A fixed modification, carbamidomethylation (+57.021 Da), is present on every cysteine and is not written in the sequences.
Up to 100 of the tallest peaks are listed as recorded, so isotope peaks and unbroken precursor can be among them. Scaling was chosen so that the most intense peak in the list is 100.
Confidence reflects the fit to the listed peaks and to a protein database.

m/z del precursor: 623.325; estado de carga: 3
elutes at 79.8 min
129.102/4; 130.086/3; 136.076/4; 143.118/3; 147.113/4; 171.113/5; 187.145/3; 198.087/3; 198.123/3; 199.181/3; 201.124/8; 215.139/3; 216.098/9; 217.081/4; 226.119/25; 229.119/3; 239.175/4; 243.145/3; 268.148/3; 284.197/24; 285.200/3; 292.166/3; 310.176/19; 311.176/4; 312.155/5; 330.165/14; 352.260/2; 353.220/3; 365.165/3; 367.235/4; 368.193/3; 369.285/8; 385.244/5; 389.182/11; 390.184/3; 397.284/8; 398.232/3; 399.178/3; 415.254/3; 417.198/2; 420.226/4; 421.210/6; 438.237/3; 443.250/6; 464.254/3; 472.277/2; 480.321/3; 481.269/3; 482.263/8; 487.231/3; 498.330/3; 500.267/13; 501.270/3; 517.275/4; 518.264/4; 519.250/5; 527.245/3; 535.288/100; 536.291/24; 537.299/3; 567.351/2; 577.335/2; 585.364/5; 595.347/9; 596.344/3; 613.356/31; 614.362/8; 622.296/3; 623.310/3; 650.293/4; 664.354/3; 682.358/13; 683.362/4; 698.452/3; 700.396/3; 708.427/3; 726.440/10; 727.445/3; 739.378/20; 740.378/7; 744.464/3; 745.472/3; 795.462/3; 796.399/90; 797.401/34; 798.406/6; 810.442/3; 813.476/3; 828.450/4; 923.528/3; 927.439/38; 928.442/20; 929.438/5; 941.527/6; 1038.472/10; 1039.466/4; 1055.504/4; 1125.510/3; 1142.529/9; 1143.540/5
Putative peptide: LGIITDISQMGGFPQYK
ID confidence: 99%
Lower-ranked matches: -
Elemental formula: C85H134N20O25S
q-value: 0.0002
From protein: Uncharacterized protein (PBR_1730, D8DW09)
Location: 488-504
Taxon: Segatella baroniae
Fragment assignments: 147.113 y1 +K, 310.176 y2 +Y, 438.237 y3 +Q, 535.288 y4 +P, 268.148 y4(2+), 682.358 y5 +F, 739.378 y6 +G, 796.399 y7 +G, 927.439 y8 +M, 1055.504 y9 +Q, 1142.529 y10 +S, 171.113 b2 +LG, 284.197 b3 +I, 397.284 b4 +I, 498.330 b5 +T, 613.356 b6 +D, 726.440 b7 +I, 813.476 b8 +S, 941.527 b9 +Q, 129.102 y1-H2O, 130.086 y1-NH3, 292.166 y2-H2O, 420.226 y3-H2O, 421.210 y3-NH3, 517.275 y4-H2O, 518.264 y4-NH3, 1038.472 y9-NH3, 1125.510 y10-NH3, 480.321 b5-H2O, 595.347 b6-H2O, 708.427 b7-H2O, 795.462 b8-H2O, 923.528 b9-H2O, 143.118 a2, 369.285 a4, 585.364 a6, 187.145 internal IT-CO, 198.087 internal SQ-H2O, 198.123 internal PQ-CO, 201.124 internal IS, 215.139 internal IT, 216.098 internal SQ, 217.081 internal TD, 226.119 internal PQ, 229.119 internal DI, 312.155 internal ITD-H2O, 330.165 internal ITD, 385.244 internal GIIT, 389.182 internal PQY, 417.198 internal TDIS, 443.250 internal IITD, 136.076 Y immonium, 285.200 b3 isotope, 390.184 internal PQY isotope, 536.291 y4 isotope, 537.299 y4 2nd isotope, 614.362 b6 isotope, 683.362 y5 isotope, 727.445 b7 isotope, 740.378 y6 isotope, 797.401 y7 isotope, 798.406 y7 2nd isotope, 928.442 y8 isotope, 929.438 y8 2nd isotope, 1039.466 y9-NH3 isotope, 1143.540 y10 isotope

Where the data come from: Sample origin: Segatella baroniae B14. Conditions of this sample: strain: B14; material: cells; medium: M2-B. Proteins were proteolysed with trypsin. Recorded with HCD fragmentation (instrument: Q Exactive HF).